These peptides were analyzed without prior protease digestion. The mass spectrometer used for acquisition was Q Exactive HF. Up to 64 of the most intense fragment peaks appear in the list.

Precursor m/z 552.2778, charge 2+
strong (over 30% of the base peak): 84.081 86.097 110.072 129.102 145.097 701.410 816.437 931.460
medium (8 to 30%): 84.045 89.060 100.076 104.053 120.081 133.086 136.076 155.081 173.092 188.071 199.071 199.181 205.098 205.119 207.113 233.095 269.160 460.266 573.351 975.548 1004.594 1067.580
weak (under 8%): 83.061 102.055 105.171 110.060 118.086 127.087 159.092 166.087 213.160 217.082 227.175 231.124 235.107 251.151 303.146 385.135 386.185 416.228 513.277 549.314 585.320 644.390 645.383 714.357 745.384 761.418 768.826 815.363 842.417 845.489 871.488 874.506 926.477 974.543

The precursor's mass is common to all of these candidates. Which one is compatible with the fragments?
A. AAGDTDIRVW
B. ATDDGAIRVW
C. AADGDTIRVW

B, sequence ATDDGAIRVW. Counting the matched b and y ions gives 3 for A, 8 for B and 3 for C.

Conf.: very high
Peak labels: immonium L/I at 86.10, a_2 at 145.10, b_2-H2O at 155.08, immonium W at 159.09, b_2 at 173.09, int(TD-H2O) at 199.07, y_1 at 205.10, int(TD) at 217.08, b_4-H2O at 385.14, y_3 at 460.27, y_4 at 573.35, y_5 at 644.39, y_6 at 701.41, y_7 at 816.44, y_8 at 931.46